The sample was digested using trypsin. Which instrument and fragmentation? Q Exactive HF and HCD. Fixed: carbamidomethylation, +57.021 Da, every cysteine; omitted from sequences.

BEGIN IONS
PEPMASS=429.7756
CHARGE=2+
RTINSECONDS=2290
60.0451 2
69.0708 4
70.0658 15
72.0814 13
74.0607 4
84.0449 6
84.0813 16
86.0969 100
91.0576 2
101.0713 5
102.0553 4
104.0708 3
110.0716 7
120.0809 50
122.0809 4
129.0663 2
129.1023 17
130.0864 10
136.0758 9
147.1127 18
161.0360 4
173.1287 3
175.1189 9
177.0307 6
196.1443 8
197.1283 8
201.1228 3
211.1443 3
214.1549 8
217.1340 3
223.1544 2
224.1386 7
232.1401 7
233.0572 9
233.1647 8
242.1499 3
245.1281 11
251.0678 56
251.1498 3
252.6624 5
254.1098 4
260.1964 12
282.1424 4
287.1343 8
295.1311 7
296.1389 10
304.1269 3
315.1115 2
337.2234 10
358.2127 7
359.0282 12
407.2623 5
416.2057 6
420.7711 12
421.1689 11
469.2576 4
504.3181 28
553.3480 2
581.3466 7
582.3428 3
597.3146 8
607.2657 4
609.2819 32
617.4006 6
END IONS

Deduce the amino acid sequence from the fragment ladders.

In neutral form, the 2+ precursor at m/z 429.7756 has a mass of 857.537 Da.

The y ladder begins at 19.018 (water plus a proton) and is read from the C-terminus:
y1 147.1127: +128.0949 = K
y2 260.1964: +113.0837 = L/I
y3 407.2623: +147.0659 = F
y4 504.3181: +97.0558 = P
y5 617.4006: +113.0825 = L/I
Gap from the last y ion to MH+: 241.14 = possibly L/I + Q (order not shown)

What the steps support is {241.14}LPFLK; they leave the rest open. Read L as L or I.

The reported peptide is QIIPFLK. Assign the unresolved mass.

241.14 Da is QI, whose residues add up to 241.143.
Calculated mass 857.537 Da; observed 857.537 Da.

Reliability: very strong, 99%
Matched peaks:
imm(P) 70.0658
imm(Q-NH3) 84.0449
imm(K-NH3) 84.0813
imm(L/I) 86.0969
a1 101.0713
imm(F) 120.0809
y1-H2O 129.1023
y1-NH3 130.0864
y1 147.1127
int IP 211.1443
a2 214.1549
int PF-CO 217.1340
b2-H2O 224.1386
b2 242.1499
int PF 245.1281
y4++ 252.6624
y2 260.1964
b3-H2O 337.2234
int IPF 358.2127
y3 407.2623
parent-H2O++ 420.7711
y4 504.3181
b5-H2O 581.3466
y5 617.4006